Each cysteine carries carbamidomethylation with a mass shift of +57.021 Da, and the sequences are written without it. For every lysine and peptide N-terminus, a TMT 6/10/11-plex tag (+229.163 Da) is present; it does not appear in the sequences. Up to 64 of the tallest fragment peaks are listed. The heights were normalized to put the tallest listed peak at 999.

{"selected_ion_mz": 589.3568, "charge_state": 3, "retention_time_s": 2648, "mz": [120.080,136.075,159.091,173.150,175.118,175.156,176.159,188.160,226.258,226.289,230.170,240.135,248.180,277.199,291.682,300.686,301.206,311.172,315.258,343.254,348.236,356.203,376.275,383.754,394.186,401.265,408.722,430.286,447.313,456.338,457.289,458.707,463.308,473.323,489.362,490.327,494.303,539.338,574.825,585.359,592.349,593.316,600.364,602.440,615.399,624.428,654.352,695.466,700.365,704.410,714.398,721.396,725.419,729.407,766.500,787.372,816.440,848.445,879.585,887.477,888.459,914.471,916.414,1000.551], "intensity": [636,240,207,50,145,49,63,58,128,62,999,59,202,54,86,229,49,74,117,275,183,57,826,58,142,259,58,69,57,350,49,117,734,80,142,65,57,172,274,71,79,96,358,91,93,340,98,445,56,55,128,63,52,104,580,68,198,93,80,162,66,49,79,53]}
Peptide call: ILPAAALASEHSK, 99%
Backbone bonds with an ion: 11 of 12
Precursor neutral mass: 1765.049 Da
Order taken from the database: P3-A4
Ions assigned: 230.170 is whole tag; 240.135 is internal PAA; 291.682 is y3-H2O^2; 300.686 is y3^2; 311.172 is internal PAAA; 315.258 is a1; 343.254 is b1; 356.203 is y4-H2O^2; 376.275 is y1; 408.722 is y5^2; 456.338 is b2; 463.308 is y2; 600.364 is y3; 624.428 is b4; 695.466 is b5; 729.407 is y4; 766.500 is b6; 816.440 is y5; 879.585 is b7; 887.477 is y6

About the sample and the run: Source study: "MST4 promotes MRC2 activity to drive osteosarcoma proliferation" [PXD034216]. Derived from Homo sapiens. Proteins were cut into peptides with trypsin. The instrument in this experiment was Orbitrap Fusion; ions were fragmented by HCD.